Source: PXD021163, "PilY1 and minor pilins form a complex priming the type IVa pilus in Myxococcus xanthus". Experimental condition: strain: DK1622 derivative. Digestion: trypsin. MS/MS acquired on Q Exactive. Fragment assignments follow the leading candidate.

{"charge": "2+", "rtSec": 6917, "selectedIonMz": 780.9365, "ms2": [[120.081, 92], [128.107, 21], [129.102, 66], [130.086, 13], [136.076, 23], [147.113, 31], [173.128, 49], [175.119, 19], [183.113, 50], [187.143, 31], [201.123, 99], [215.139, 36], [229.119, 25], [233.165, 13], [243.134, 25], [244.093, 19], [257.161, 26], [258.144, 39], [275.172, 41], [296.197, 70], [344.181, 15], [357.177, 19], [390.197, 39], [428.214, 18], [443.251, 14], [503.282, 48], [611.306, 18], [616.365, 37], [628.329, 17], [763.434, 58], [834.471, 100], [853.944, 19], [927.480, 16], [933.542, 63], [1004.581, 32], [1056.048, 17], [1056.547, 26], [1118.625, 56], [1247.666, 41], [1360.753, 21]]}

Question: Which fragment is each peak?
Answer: y1 +K 147.113; y2 +Q 275.172; y3 +D 390.197; y4 +L 503.282; y5 +L 616.365; y6 +F 763.434; y7 +A 834.471; y8 +V 933.542; y9 +A 1004.581; y10 +N 1118.625; y11 +E 1247.666; y12 +L 1360.753; b2 +VT 201.123; b4 +LE 443.251; b6 +NA 628.329; y1-H2O 129.102; y1-NH3 130.086; y2-H2O 257.161; y2-NH3 258.144; b2-H2O 183.113; b3-H2O 296.197; b6-NH3 611.306; a2 173.128; int(TL-CO) 187.143; int(TL) 215.139; int(LD) 229.119; int(LE) 243.134; int(EN) 244.093; int(TLE) 344.181; int(LEN) 357.177; int(LENA) 428.214; imm F 120.081

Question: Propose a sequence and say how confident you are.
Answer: VTLENAVAFLLDQK [very high, 99%]

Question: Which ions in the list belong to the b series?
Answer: b2, b4 and b6.

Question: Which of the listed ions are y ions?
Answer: y1, y2, y3, y4, y5, y6, y7, y8, y9, y10, y11 and y12.